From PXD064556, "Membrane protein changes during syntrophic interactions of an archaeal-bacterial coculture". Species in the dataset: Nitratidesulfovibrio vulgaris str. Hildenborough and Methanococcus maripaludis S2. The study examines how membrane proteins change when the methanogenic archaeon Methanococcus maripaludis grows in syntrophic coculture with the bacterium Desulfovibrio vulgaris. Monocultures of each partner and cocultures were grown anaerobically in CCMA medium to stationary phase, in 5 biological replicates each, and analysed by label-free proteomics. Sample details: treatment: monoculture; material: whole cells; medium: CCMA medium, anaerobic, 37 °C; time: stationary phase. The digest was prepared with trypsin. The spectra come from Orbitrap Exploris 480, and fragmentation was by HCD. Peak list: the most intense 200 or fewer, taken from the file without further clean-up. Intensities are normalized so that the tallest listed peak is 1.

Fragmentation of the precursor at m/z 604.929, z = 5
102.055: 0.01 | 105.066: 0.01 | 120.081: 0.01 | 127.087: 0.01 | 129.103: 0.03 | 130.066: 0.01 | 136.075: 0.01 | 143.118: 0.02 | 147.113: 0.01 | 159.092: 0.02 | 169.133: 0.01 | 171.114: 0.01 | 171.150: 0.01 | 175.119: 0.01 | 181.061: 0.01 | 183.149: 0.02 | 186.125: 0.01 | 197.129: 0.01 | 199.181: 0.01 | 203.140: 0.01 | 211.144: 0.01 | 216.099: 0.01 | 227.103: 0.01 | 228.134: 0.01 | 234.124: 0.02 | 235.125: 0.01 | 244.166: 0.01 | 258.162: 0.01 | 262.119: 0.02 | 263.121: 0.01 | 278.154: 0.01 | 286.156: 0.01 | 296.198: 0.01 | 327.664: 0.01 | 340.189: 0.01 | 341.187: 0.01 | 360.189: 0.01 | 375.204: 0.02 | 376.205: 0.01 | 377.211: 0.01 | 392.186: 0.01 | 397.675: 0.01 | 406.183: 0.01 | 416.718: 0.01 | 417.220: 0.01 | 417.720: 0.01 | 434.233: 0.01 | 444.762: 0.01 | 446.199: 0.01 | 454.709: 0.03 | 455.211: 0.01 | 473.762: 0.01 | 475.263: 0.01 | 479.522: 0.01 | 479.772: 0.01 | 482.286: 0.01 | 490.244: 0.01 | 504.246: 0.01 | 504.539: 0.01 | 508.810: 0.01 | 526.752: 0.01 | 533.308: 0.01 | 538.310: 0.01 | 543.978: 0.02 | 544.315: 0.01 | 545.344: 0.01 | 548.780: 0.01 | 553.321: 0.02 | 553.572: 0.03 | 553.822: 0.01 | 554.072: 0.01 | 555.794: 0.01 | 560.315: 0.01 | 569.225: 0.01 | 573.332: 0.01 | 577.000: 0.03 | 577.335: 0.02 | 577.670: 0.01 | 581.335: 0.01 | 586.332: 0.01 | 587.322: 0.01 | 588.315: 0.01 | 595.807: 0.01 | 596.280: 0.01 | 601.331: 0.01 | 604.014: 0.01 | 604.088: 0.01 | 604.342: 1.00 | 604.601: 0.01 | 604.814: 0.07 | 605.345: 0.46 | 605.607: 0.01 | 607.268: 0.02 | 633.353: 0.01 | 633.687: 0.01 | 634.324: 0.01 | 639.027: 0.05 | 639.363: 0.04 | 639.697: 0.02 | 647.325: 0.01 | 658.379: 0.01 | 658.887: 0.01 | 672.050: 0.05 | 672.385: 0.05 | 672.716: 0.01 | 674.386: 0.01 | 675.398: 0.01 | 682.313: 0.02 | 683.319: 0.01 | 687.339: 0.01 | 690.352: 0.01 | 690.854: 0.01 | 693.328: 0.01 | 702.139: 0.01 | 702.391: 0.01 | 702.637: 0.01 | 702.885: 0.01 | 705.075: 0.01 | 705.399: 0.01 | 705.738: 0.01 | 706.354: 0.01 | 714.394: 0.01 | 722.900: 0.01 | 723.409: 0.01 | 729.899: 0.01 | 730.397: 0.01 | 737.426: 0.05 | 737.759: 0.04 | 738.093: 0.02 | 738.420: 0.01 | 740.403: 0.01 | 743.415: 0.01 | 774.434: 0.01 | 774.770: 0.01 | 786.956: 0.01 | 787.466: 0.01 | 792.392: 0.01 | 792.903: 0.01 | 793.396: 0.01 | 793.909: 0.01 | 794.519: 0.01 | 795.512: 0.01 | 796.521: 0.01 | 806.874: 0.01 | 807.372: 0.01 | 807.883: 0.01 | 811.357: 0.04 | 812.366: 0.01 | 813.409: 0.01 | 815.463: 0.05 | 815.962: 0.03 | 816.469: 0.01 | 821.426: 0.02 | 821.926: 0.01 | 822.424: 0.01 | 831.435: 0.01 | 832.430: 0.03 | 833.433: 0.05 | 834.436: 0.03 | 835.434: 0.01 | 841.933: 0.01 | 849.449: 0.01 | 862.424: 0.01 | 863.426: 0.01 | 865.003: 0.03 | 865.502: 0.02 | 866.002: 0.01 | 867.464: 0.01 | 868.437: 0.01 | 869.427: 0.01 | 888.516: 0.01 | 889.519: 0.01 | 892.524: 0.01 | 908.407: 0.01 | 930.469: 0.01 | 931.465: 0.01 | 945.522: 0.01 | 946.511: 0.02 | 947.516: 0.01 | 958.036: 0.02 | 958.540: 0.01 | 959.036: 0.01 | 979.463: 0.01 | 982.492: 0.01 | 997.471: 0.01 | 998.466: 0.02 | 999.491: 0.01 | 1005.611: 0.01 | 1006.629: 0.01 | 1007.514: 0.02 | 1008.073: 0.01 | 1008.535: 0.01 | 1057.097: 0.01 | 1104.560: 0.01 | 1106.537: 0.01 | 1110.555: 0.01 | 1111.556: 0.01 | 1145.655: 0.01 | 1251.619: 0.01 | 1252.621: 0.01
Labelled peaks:
175.12 → y1 +R
545.34 → y4 +EIK
674.39 → y5 +E
787.47 → y6 +I
888.52 → y7 +T
444.76 → y7^2
508.81 → y8^2 +K
1145.66 → y9 +E
573.33 → y9^2
658.38 → y11^2 +GI
722.90 → y12^2 +E
786.96 → y13^2 +K
815.46 → y14^2 +G
543.98 → y14^3
865.00 → y15^2 +V
577.00 → y15^3
958.04 → y16^2 +W
639.03 → y16^3
672.05 → y17^3 +V
1057.10 → y18^2 +V
705.08 → y18^3
737.43 → y19^3 +P
216.10 → b2 +SQ
569.23 → b5 +SHE
682.31 → b6 +I
811.36 → b7 +E
406.18 → b7^2
908.41 → b8 +P
454.71 → b8^2
504.25 → b9^2 +V
1106.54 → b10 +V
714.39 → y12-NH3^2
397.68 → b7-NH3^2
446.20 → b8-NH3^2
687.34 → b12-H2O^2
601.33 → prec-H2O^5
296.20 → int(PVV)
340.19 → int(IEP)
102.06 → immonium E
159.09 → immonium W
455.21 → b8^2 isotope
544.32 → y14^3 isotope
577.34 → y15^3 isotope
577.67 → y15^3 2nd isotope
639.36 → y16^3 isotope
639.70 → y16^3 2nd isotope
658.89 → y11^2 isotope
672.39 → y17^3 isotope
672.72 → y17^3 2nd isotope
683.32 → b6 isotope
737.76 → y19^3 isotope
738.09 → y19^3 2nd isotope
812.37 → b7 isotope
815.96 → y14^2 isotope
816.47 → y14^2 2nd isotope
865.50 → y15^2 isotope
866.00 → y15^2 2nd isotope
889.52 → y7 isotope
958.54 → y16^2 isotope
959.04 → y16^2 2nd isotope
Putative peptide: SQSHEIEPVVWVGKEGIEKTIEEIKR, 0.99
PTMs: none; Molecular formula: C134H218N36O43; Bond coverage: 19 of 25; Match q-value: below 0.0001; Organism: Methanococcus maripaludis; Measured neutral mass: 3019.609 Da